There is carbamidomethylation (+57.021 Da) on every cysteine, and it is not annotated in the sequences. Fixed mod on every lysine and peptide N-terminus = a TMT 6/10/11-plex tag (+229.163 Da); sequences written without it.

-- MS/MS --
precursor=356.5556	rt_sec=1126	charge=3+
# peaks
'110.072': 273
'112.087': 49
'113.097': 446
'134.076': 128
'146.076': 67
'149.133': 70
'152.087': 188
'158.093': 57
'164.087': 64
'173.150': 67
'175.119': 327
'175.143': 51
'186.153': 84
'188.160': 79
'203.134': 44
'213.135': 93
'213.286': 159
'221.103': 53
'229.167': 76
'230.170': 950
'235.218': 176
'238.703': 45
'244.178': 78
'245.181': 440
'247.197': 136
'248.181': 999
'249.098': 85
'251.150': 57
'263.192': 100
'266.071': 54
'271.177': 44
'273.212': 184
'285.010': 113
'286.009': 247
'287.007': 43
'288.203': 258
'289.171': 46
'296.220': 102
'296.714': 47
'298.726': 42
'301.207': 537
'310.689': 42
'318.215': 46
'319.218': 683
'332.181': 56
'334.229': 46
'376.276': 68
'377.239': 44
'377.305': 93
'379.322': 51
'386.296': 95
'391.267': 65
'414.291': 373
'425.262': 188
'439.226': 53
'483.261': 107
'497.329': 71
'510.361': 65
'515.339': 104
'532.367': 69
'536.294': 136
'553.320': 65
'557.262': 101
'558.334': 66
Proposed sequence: ALTQHLR
Confidence in the match: very strong
Mods: only the fixed ones | Formula: C44[13C]4H83N14[15N]O12 | Monoisotopic mass: 1066.6450 Da | Precursor mass error: -0.0 ppm | Matched intensity: 39% | Neutral mass: 1066.645 Da
Ion assignments: Imm-H 110.07; Imm-R-NH3 112.09; y1-NH3 158.09; y1 175.12; y3 2+ 213.14; intact tag 230.17; y2-NH3 271.18; a1 273.21; y2 288.20; b1 301.21; a2 386.30; b2 414.29; y3 425.26; b3-H2O 497.33; b3 515.34; y4-NH3 536.29; y4 553.32

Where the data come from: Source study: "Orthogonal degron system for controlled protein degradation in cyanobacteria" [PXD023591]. Sample source (organism): Synechococcus elongatus PCC 7942 = FACHB-805. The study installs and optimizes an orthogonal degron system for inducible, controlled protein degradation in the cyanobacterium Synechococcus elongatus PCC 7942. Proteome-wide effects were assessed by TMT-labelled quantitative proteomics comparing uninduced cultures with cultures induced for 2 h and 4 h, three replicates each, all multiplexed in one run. The sample: strain: PCC 7942; method: TMT labelling, nanoLC-MS/MS Q Exactive HF-X, HCD DDA; mixed conditions: uninduced, 2 h induced, 4 h induced degron system (3 replicates each). Peptides were generated by digestion with trypsin.